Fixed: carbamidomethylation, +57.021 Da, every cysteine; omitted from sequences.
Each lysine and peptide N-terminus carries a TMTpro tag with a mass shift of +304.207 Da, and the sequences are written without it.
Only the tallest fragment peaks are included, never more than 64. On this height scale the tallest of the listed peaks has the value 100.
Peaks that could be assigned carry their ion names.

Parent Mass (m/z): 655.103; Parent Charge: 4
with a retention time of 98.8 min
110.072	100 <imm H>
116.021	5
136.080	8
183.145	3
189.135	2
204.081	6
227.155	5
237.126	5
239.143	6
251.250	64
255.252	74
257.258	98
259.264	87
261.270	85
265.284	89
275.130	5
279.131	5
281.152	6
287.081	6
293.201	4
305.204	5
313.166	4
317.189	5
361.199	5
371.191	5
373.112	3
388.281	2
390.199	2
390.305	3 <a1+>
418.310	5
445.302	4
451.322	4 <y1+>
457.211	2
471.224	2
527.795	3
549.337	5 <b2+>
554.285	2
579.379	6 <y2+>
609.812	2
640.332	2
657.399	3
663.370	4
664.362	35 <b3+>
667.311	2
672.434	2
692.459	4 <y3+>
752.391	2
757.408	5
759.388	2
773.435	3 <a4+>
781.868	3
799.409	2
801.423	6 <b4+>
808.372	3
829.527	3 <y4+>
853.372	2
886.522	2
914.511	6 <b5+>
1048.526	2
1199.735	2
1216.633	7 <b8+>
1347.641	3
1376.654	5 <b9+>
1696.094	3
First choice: LMDHICAACGQVQHLQK (confidence 0.90)
Modifications: only the fixed ones; Share of listed intensity explained: 22%; Backbone bonds with an ion: 10 of 16; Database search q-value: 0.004; Measured neutral mass: 2616.383 Da; Residues whose order the peaks leave open: L1-M2, C6-A8, G10-Q13

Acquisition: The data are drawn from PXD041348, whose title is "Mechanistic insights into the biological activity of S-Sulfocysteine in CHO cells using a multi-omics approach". Taxonomy: Cricetulus griseus. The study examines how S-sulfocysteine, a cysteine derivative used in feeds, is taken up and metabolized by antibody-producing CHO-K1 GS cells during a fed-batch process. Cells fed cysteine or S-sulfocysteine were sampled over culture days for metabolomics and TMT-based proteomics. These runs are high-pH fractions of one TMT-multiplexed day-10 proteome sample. Experimental condition: run type: fraction series; strain: CHO-K1 GS; material: cells; extract: tryptic peptides, high pH reversed-phase fraction; fraction: fraction 4. The protease used was trypsin. MS instrument: timsTOF Pro.